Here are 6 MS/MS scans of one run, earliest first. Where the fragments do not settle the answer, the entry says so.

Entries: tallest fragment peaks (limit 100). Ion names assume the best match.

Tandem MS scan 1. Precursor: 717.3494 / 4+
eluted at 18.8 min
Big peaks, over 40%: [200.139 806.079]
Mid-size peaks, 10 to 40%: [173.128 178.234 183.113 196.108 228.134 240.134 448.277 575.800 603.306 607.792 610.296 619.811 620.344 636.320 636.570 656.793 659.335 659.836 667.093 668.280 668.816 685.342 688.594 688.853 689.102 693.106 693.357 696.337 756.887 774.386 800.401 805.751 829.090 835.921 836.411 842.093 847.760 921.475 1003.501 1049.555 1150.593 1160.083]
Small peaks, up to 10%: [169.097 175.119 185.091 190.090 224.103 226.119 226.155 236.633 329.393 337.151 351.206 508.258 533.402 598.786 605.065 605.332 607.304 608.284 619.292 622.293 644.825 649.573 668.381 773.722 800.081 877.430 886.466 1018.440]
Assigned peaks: 200.139 -> a2 | 228.134 -> b2 | 448.277 -> y4 | 575.800 -> y10++ | 598.786 -> b11++ | 603.306 -> y16+++ | 668.816 -> b13-H2O++ | 756.887 -> y13++ | 800.401 -> y14++ | 805.751 -> y22+++ | 806.079 -> y22+++ 13C | 835.921 -> y15++ | 921.475 -> y8 | 1003.501 -> y18++ | 1049.555 -> y9 | 1150.593 -> y10
Possible identities: {"NLGS[Phospho]PPKSPTHASPQHTQTEKDSTLK": 0.65, "NLGSPPKS[Phospho]PTHASPQHTQTEKDSTLK": 0.25}
The doubt is over which residue is modified.
Neutral mass: 2865.368 Da

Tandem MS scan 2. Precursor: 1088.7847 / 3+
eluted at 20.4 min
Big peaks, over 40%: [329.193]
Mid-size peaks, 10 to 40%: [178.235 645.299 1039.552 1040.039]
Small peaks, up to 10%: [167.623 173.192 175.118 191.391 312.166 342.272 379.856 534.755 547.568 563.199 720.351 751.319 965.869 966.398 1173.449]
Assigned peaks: 175.118 -> y1 | 312.166 -> y3-NH3 | 329.193 -> y3 | 645.299 -> y7 | 751.319 -> y15-H3PO4++
Possible identities: {"LSLQHTQQNADGQEDGESERNS[Phospho]DGSGDPGR": 0.25, "LSLQHTQQNADGQEDGES[Phospho]ERNSDGSGDPGR": 0.25}
The doubt is over which residue is modified.
Neutral mass: 3263.332 Da

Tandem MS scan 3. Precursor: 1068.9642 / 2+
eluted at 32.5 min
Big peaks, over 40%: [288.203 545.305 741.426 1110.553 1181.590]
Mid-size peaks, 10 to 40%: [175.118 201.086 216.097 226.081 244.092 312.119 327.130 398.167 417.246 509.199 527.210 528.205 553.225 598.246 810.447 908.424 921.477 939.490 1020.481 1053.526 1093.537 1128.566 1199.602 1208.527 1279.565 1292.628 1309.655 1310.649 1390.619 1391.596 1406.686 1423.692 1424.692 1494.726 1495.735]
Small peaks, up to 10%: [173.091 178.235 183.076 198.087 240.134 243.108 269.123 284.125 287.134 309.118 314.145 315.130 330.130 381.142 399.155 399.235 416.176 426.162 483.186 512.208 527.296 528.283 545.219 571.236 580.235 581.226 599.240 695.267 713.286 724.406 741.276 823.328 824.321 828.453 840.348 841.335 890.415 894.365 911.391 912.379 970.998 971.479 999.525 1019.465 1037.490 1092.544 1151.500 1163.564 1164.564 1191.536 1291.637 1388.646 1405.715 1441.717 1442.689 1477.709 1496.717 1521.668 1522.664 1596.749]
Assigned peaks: 173.091 -> a2 | 175.118 -> y1 | 183.076 -> b2-H2O | 198.087 -> internal NT-H2O | 201.086 -> b2 | 216.097 -> internal NT | 226.081 -> internal EN-H2O | 243.108 -> internal NQ | 244.092 -> internal EN | 269.123 -> internal NTA-H2O | 287.134 -> internal NTA | 288.203 -> y2 | 312.119 -> b3-H2O | 314.145 -> internal ANQ | 315.130 -> internal AEN | 330.130 -> b3 | 399.235 -> y3-H2O | 416.176 -> internal AENT | 417.246 -> y3 | 426.162 -> b4-H2O | 527.210 -> b5-H2O | 527.296 -> y4-H2O | 528.283 -> y4-NH3 | 545.219 -> b5 | 545.305 -> y4 | 598.246 -> b6-H2O | 724.406 -> y6-NH3 | 741.426 -> y6 | 810.447 -> y7-H3PO4 | 840.348 -> b8-H2O | 841.335 -> b8-NH3 | 890.415 -> y7-H2O | 908.424 -> y7 | 911.391 -> b9-H2O | 912.379 -> b9-NH3 | 939.490 -> y8-H3PO4 | 1019.465 -> y8-H2O | 1053.526 -> y9-H3PO4 | 1110.553 -> y10-H3PO4 | 1151.500 -> y9 | 1181.590 -> y11-H3PO4 | 1208.527 -> y10 | 1279.565 -> y11 | 1309.655 -> y12-H3PO4 | 1310.649 -> y12-H3PO4 13C | 1390.619 -> y12-NH3 | 1423.692 -> y13-H3PO4 | 1424.692 -> y13-H3PO4 13C | 1494.726 -> y14-H3PO4 | 1495.735 -> y14-H3PO4 13C | 1521.668 -> y13 | 1522.664 -> y13 13C
Possible identities: {"EAENTANQAGNES[Phospho]PVQELR": 0.99}
Neutral mass: 2135.914 Da

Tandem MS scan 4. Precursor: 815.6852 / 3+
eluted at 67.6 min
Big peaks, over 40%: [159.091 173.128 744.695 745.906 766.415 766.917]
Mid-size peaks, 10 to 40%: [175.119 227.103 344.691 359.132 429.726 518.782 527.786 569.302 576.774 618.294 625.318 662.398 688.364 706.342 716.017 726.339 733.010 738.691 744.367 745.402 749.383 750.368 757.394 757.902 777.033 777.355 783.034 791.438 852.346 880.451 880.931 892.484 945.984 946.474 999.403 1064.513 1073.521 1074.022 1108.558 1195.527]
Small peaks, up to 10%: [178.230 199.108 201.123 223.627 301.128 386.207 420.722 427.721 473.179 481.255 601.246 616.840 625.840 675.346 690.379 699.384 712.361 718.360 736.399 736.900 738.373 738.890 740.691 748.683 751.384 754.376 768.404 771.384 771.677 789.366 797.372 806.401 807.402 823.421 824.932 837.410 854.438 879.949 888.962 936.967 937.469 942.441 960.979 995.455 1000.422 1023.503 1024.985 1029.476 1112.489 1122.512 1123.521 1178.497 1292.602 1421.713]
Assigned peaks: 159.091 -> imm(W) | 175.119 -> y1 | 223.627 -> y3++ | 344.691 -> y5++ | 359.132 -> b3 | 386.207 -> y6-H3PO4++ | 429.726 -> y7-H3PO4++ | 473.179 -> b4 | 527.786 -> y9-H3PO4++ | 576.774 -> y9++ | 601.246 -> b5 | 618.294 -> y10-H3PO4++ | 688.364 -> y5 | 783.034 -> precursor-H3PO4+++ | 797.372 -> y12++ | 852.346 -> b7 | 999.403 -> b8 | 1000.422 -> b16++ | 1029.476 -> b17-H3PO4++ | 1112.489 -> b9 | 1195.527 -> b10-H3PO4 | 1292.602 -> b11-H3PO4
Possible identities: {"DGWNQNHFIT[Phospho]PVST[Phospho]LERDR": 0.70, "DGWNQNHFIT[Phospho]PVS[Phospho]TLERDR": 0.25}
The doubt is over which residue is modified.
Neutral mass: 2444.034 Da

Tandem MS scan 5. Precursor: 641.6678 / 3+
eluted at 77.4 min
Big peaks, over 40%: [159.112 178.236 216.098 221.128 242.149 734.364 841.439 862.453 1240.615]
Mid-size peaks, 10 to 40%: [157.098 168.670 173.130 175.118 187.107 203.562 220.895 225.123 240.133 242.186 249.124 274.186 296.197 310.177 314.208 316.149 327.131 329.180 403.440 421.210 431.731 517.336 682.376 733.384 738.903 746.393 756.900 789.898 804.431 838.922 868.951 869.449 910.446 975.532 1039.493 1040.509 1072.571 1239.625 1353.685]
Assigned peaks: 159.112 -> a2 | 175.118 -> y1 | 187.107 -> b2 | 316.149 -> b3 | 431.731 -> y8++ | 682.376 -> y12++ | 734.364 -> y7 | 738.903 -> y13++ | 789.898 -> b14++ | 804.431 -> y14++ | 862.453 -> y8 | 868.951 -> y15++ | 975.532 -> y9
Possible identities: {"SVEMLKEMIKSGMNVAR": 0.99}
Neutral mass: 1921.982 Da

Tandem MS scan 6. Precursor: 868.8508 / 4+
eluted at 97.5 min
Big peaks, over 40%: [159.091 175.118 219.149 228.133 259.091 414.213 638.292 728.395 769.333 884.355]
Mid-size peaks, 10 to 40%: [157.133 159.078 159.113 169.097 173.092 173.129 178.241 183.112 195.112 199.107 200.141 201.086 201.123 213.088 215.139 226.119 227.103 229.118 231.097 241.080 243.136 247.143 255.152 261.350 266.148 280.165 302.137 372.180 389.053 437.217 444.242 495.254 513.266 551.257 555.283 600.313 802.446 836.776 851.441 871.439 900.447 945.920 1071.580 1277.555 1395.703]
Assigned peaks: 159.091 -> imm(W) | 175.118 -> y1 | 200.141 -> a2 | 228.133 -> b2 | 414.213 -> b3 | 437.217 -> y3 | 551.257 -> y4 | 638.292 -> y5 | 769.333 -> y6 | 884.355 -> y7
Possible identities: {"LNWLS[Phospho]VDFNNWKDWEDDSDEDMSNFDR": 0.55, "LNWLSVDFNNWKDWEDDS[Phospho]DEDMSNFDR": 0.35}
The doubt is over which residue is modified.
Neutral mass: 3471.374 Da

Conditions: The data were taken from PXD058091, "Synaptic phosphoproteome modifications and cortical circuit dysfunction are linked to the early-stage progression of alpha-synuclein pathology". The sample derives from Mus musculus. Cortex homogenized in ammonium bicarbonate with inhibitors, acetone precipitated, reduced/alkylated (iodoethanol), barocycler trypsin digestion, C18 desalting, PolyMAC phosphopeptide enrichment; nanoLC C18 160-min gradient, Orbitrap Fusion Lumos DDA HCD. Sample details: strain: C57; material: sensorimotor cortex homogenate; treatment: alpha-synuclein preformed fibrils; time: 3 months post-injection; extract: phosphopeptide enrichment (PolyMAC). The protease here was trypsin. Recorded with HCD fragmentation (instrument: Orbitrap Fusion Lumos).